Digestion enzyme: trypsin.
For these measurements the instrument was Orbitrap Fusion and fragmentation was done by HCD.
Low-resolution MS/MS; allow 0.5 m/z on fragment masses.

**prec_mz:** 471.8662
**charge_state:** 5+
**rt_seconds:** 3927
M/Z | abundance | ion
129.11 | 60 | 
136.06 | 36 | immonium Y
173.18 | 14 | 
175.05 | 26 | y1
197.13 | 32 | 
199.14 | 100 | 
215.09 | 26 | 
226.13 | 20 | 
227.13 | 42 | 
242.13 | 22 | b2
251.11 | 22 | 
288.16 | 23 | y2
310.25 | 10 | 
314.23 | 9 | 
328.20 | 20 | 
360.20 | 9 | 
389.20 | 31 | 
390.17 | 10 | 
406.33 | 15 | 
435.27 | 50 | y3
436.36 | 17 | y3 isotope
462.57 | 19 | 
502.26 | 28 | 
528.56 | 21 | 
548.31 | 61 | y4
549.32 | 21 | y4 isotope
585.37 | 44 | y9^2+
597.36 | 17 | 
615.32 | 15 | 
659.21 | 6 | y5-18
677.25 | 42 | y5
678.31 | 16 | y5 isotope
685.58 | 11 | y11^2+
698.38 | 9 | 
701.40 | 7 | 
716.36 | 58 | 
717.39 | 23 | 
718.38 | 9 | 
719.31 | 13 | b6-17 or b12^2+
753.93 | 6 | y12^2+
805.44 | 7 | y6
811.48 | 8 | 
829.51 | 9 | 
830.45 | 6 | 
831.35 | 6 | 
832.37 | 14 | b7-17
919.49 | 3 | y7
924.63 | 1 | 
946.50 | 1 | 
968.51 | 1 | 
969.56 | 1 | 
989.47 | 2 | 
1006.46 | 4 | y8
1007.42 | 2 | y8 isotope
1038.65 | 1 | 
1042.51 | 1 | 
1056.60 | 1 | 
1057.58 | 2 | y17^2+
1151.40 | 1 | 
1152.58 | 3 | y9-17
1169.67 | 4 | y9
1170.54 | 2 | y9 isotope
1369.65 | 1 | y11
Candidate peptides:
* QLLHLMIHSLYSNKEIFLR (confidence 0.99)
PTMs: none | Chemical formula: C109H175N29O27S | Mass error: +0.6 ppm | Bond coverage: 12 of 18 | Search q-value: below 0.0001 | Order taken from the database: Q1-L2, L3-I7, S9-L10